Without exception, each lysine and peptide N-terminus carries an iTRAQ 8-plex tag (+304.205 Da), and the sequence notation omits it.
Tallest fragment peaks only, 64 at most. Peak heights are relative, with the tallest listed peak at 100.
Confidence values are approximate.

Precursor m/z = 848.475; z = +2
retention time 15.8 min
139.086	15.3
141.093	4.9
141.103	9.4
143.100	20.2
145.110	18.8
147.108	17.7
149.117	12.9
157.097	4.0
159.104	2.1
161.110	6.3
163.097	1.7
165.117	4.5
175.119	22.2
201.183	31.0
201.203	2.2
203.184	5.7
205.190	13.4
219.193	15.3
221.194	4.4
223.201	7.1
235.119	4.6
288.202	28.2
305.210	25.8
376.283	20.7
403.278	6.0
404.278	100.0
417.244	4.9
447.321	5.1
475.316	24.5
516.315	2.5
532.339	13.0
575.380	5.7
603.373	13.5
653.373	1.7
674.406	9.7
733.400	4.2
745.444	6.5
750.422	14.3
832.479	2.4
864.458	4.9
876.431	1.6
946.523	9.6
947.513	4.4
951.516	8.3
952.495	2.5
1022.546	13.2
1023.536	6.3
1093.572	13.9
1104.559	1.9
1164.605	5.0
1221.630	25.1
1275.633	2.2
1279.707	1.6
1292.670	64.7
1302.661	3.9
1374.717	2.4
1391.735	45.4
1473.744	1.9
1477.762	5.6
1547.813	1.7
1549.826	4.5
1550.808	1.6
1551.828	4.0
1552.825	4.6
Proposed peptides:
* VAGAAASNPHVEIR (confidence 99%)
Formula: C66[13C]7H122N23[15N]O22 | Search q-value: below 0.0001 | Order taken from the database: none
Assignments:
| m/z | ion |
|---|---|
| 175.119 | y1 |
| 235.119 | internal PH |
| 288.202 | y2 |
| 305.210 | tag ion |
| 376.283 | a1 |
| 404.278 | b1 |
| 417.244 | y3 |
| 447.321 | a2 |
| 475.316 | b2 |
| 516.315 | y4 |
| 532.339 | b3 |
| 575.380 | a4 |
| 603.373 | b4 |
| 653.373 | y5 |
| 674.406 | b5 |
| 733.400 | y6-NH3 |
| 745.444 | b6 |
| 750.422 | y6 |
| 832.479 | b7 |
| 864.458 | y7 |
| 946.523 | b8 |
| 1022.546 | y9 |
| 1093.572 | y10 |
| 1164.605 | y11 |
| 1221.630 | y12 |
| 1275.633 | y13-NH3 |
| 1279.707 | b11 |
| 1292.670 | y13 |
| 1391.735 | b12-NH3 |

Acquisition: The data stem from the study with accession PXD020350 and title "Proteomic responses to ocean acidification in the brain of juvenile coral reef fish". Sample: Acanthochromis polyacanthus. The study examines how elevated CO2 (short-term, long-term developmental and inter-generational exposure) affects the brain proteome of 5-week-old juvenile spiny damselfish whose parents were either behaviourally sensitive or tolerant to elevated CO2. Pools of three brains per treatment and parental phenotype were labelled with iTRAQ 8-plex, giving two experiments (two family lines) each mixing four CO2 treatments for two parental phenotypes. Experimental condition: material: whole brain; time: juvenile, 5 weeks old; extract: protein, tryptic peptides, SCX fractionated; mixed channels: control and elevated CO2 (short-term, long-term, inter-generational) for sensitive and tolerant parental phenotypes. Protease used: trypsin. Instrument for these spectra: Q Exactive HF.